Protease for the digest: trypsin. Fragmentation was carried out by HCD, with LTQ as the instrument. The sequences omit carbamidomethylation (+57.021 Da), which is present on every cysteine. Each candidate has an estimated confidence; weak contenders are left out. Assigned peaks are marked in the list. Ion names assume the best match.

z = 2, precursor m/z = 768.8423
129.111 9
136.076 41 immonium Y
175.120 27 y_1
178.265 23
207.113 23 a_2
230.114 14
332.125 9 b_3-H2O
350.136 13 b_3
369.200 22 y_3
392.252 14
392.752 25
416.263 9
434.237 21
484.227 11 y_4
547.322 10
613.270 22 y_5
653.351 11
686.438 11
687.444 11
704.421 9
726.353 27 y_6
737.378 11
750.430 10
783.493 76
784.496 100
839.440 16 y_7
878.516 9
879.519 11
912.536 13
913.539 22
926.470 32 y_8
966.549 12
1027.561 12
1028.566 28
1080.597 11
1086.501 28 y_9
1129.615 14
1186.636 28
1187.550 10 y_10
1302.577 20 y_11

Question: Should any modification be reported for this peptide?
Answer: No, none to report.

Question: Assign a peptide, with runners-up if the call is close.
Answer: AYDTCSLIEDGHR
Confidence: 99%
Runners-up: none

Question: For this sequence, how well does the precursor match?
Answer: Theoretical m/z = 768.8410, thus error = +1.7 ppm.

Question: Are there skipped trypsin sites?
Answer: No.

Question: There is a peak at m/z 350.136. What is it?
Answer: m/z 350.136: b_3, the first 3 residues (AYD), charge 1+.

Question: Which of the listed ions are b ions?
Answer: b3.